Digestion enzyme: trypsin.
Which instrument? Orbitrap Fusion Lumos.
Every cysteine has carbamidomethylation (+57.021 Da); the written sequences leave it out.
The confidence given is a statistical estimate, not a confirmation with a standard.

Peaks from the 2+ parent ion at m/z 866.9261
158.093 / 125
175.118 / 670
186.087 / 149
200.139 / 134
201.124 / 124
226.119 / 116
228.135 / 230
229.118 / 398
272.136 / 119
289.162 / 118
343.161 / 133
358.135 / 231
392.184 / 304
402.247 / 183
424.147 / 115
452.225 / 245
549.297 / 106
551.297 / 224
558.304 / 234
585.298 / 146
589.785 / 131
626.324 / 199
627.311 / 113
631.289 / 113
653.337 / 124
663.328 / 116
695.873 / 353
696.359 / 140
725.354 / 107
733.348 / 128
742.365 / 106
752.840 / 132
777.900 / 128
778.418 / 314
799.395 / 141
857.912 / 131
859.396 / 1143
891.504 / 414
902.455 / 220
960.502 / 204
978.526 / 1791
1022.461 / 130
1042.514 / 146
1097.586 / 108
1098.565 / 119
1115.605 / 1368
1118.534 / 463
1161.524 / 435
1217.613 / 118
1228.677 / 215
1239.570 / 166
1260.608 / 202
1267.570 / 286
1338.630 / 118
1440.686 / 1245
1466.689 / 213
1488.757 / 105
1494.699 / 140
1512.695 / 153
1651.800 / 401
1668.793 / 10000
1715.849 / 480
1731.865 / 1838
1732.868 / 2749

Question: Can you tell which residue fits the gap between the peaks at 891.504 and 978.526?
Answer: The separation is 87.022, consistent with serine (S) at residue mass 87.032.

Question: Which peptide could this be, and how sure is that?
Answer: NAGDM[+15.9949]IHSLNLVYNR
Confidence in the match: 99%
Other candidates: -

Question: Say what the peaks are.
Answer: a_2 = 158.093 | y_1 = 175.118 | b_2 = 186.087 | y_2-NH3 = 272.136 | y_2 = 289.162 | b_4 = 358.135 | y_3 = 452.225 | y_9-H2O 2+ = 549.297 | y_4 = 551.297 | y_9 2+ = 558.304 | y_6 = 778.418 | p-H2O 2+ = 857.912 | y_7 = 891.504 | y_8 = 978.526 | y_9-H2O = 1097.586 | y_9-NH3 = 1098.565 | y_9 = 1115.605 | y_10 = 1228.677

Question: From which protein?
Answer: ATP synthase subunit gamma (g.2178, A0A1B6EJI0, Cuerna arida), residues 238 to 252.

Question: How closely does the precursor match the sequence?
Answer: The error is +0.8 ppm relative to the theoretical m/z of 866.9254.